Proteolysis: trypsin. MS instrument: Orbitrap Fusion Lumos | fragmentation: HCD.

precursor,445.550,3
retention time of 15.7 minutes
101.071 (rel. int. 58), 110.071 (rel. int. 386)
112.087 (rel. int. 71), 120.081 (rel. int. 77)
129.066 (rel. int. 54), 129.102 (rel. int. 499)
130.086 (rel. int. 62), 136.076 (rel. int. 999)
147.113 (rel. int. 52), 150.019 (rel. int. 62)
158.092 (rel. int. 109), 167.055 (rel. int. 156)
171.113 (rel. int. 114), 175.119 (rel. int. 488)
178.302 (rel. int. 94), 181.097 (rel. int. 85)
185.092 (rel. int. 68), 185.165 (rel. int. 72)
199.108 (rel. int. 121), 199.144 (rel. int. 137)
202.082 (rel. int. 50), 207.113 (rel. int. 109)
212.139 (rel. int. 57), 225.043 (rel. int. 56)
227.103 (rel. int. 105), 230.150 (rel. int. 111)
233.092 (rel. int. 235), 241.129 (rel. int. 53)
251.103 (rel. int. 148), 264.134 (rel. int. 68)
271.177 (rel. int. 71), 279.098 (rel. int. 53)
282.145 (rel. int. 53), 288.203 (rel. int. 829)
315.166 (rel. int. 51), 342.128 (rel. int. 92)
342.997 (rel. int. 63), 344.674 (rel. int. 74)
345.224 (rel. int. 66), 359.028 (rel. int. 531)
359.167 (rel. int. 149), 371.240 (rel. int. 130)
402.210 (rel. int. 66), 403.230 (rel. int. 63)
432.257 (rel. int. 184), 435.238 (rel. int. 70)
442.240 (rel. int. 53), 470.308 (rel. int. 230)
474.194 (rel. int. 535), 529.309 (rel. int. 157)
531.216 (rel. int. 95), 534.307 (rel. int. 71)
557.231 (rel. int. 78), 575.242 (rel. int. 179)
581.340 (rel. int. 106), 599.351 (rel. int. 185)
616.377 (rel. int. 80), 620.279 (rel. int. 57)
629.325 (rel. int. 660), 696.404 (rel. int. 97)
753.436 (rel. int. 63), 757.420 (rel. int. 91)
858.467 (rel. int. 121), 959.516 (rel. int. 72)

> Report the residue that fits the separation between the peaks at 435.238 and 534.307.
Taking the difference yields 99.069, in agreement with valine (V), residue mass 99.068.

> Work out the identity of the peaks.
112.087 imm(R-NH3)
158.092 y1-NH3
175.119 y1
359.167 b3
371.240 y3-CH4SO
435.238 y3
470.308 y4-CH4SO
474.194 b4
534.307 y4
557.231 b5-H2O
575.242 b5
599.351 y5-CH4SO
696.404 y6-CH4SO

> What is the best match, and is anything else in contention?
RSDDTPEVLM[Oxidation]R (98%)
Further peaks fit a co-eluting peptide: YDPTTKPEDIR (3+), giving b2 279.098, y2 288.203, y3 403.230, y5 629.325, y6 757.420, y7 858.467, y8 959.516